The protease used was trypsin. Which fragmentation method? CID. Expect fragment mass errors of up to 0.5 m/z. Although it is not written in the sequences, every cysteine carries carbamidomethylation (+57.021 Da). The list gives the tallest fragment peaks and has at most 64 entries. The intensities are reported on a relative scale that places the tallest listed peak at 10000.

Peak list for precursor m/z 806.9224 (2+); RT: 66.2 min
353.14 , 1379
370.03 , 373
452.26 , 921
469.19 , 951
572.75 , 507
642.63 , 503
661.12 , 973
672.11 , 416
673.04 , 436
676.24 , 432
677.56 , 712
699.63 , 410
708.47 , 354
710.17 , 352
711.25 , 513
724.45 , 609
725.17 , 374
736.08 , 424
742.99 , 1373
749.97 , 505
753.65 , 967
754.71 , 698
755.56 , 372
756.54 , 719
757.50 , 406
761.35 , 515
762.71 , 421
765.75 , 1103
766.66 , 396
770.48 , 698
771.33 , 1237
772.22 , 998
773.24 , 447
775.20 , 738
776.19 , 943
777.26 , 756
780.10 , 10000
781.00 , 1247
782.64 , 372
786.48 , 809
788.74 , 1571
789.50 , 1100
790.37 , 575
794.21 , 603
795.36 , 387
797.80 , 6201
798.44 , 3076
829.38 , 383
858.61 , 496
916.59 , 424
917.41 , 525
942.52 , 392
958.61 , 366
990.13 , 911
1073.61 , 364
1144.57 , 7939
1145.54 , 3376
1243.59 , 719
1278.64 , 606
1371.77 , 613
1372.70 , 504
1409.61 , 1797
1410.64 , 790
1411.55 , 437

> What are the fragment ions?
ion	m/z
b3-NH3	353.14
b3	370.03
b4-NH3	452.26
b4	469.19
y9²⁺	572.75
y5	672.11
y12²⁺	742.99
b7	794.21
b7+i	795.36
p-H2O²⁺	797.80
y9	1144.57
y9+i	1145.54
y10	1243.59
y11	1371.77
y11+i	1372.70

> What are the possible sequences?
QIQVPEVFYYAQK, probability 99%

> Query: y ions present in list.
y5, y9, y10, y11 and y12.

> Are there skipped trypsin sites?
No missed cleavages.

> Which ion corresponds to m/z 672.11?
m/z 672.11 is identified as y5, representing the last 5 residues (YYAQK), charge 1+.